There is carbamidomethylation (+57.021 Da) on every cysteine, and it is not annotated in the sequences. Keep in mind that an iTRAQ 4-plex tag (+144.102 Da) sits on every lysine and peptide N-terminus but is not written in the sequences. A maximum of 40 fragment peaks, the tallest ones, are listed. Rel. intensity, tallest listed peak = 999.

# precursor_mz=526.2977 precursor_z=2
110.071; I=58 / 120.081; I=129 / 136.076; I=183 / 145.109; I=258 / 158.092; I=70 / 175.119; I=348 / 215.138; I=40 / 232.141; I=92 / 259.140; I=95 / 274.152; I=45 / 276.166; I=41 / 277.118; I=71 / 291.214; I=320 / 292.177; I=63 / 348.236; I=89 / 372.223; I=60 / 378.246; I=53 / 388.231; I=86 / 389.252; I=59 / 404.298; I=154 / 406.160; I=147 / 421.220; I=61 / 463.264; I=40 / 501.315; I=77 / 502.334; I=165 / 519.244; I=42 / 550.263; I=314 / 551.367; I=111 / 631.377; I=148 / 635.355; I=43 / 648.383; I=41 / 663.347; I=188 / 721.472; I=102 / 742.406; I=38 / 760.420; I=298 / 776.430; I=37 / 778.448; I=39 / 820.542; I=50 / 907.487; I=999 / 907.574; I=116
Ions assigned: 120.081: imm F | 145.109: cleaved tag | 158.092: y1-17 | 175.119: y1 | 259.140: y2-17 | 276.166: y2 | 292.177: b1 | 372.223: y3-17 | 389.252: y3 | 421.220: b2 | 502.334: y4 | 550.263: b3 | 631.377: y5 | 635.355: a4 | 663.347: b4 | 742.406: y6-18 | 760.420: y6 | 776.430: b5
Sequence: FEEILTR
Chance of being right: 0.99
Elemental formula: C45[13C]3H78N11[15N]O14
Calculated mass: 1050.5831 Da
Bond coverage: 6 of 6
Taxon: Mus musculus
Observed mass: 1050.581 Da
Residues whose order the peaks leave open: none

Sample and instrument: The sample originates from Mus musculus. Recorded for this sample: material: sperm; itraq mix: Cmtm4 knockout and wild type. The protease used was trypsin. Which instrument? Q Exactive.